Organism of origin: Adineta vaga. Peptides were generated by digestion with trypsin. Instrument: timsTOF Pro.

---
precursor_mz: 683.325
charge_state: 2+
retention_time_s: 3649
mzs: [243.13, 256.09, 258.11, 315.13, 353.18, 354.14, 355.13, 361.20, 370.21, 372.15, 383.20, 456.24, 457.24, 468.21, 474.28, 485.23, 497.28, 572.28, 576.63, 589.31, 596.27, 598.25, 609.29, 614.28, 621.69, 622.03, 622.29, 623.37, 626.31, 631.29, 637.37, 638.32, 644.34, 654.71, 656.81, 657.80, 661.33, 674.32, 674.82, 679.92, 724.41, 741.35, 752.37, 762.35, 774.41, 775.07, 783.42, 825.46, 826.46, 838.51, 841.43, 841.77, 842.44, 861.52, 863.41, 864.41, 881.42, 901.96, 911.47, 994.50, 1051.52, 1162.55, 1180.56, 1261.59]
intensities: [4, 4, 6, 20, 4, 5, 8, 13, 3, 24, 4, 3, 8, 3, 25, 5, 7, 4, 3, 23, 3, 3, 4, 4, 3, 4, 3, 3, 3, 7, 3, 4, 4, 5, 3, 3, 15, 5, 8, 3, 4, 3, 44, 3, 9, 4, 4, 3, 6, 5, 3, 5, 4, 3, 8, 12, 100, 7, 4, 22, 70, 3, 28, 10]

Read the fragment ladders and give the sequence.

Taking the precursor at m/z 683.325 with its charge of 2+, we get a neutral mass of 1364.635 Da.

y ladder as read from the C-terminus, with water plus a proton (19.018) as the base:
y2 361.20: +342.18 = maybe R + W; order not shown
y3 474.28: +113.08 = L/I
y4 589.31: +115.03 = D
y5 752.37: +163.06 = Y
y6 881.42: +129.05 = E
y7 994.50: +113.08 = L/I
y8 1051.52: +57.02 = G
y9 1180.56: +129.04 = E
Last y ion to whole peptide (MH+): 185.08 = maybe A + N, or G + Q; order not shown

From the N-terminus, the b series, with one proton (1.007) as its origin:
b ion 315.13: +314.12 = maybe Q + W; order not shown
b ion 372.15: +57.02 = G
b ion 485.23: +113.08 = L/I
b ion 614.28: +129.05 = E

So far the sequence reads [185.08]EGLEYDL[342.18], with masses in place of the unread parts. Leu and Ile weigh the same, so both are written L.

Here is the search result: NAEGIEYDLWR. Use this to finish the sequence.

NA weighs 185.080, for the gap of 185.08.
WR weighs 342.180, for the gap of 342.18.
Its calculated mass is 1364.636 Da, and the precursor gives 1364.635.

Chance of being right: 0.99
Annotation:
361.20	y2 +WR
474.28	y3 +L
589.31	y4 +D
752.37	y5 +Y
881.42	y6 +E
994.50	y7 +I
1051.52	y8 +G
1180.56	y9 +E
626.31	y10(2+) +A
315.13	b3 +NAE
372.15	b4 +G
485.23	b5 +I
614.28	b6 +E
572.28	y4-17
863.41	y6-18
1162.55	y9-18
354.14	b4-18
355.13	b4-17
468.21	b5-17
596.27	b6-18
674.32	p-18(2+)
243.13	int(IE)
258.11	int(AEG)